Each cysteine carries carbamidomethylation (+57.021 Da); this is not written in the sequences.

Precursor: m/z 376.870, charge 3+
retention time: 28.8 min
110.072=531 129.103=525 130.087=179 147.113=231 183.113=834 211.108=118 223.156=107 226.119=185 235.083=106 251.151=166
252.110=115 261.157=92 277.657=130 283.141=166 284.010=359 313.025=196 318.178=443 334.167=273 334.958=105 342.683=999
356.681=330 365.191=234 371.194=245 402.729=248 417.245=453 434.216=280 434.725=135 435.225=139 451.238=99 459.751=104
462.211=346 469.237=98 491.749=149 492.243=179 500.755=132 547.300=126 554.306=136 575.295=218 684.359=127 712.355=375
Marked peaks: {"147.113": "y1 +K", "261.157": "y2 +N", "318.178": "y3 +G", "417.245": "y4 +V", "554.306": "y5 +H", "277.657": "y5^2", "402.729": "y7^2 +HL", "459.751": "y8^2 +N", "211.108": "b2 +(-17.03)-QV", "462.211": "b4 +NH", "575.295": "b5 +L", "712.355": "b6 +H", "356.681": "b6^2", "434.725": "b8^2 +VG", "491.749": "b9^2 +N", "129.103": "y1-H2O", "130.087": "y1-NH3", "451.238": "y8-NH3^2", "183.113": "a2", "434.216": "a4", "547.300": "a5", "684.359": "a6", "371.194": "p-NH3^3", "223.156": "HL-CO internal", "251.151": "HL internal", "252.110": "NH internal", "110.072": "imm. H", "435.225": "b8^2+i"}
Best hit: (-17.03)-QVNHLHVGNK
ID confidence: confident
Chemical formula: C49H77N17O14
Matched intensity: 70%
Backbone bonds with an ion: 8 of 9
Observed mass: 1127.588 Da
Residues the ladder does not order: Q1-V2

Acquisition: Taxon: Homo sapiens. How were the ions fragmented? By HCD.